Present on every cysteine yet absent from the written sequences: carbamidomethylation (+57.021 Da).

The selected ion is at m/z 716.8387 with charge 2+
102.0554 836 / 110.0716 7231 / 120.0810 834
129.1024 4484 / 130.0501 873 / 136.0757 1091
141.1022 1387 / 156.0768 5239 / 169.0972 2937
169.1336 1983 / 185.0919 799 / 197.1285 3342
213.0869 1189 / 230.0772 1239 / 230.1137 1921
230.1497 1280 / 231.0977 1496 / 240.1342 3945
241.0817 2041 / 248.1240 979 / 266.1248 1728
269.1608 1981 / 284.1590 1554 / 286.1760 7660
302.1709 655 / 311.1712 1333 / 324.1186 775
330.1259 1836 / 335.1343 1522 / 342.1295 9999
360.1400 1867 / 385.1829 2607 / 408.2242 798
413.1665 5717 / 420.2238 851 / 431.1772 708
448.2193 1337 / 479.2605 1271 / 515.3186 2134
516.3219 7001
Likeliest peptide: not identified
Observed mass: 1431.663 Da

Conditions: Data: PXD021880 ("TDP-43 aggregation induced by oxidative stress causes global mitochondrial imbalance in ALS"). The sample was sourced from Mus musculus. The sample was digested using trypsin. MS used: Q Exactive HF. Fragment peaks have been charge-reduced to 1+ wherever their charge could be determined.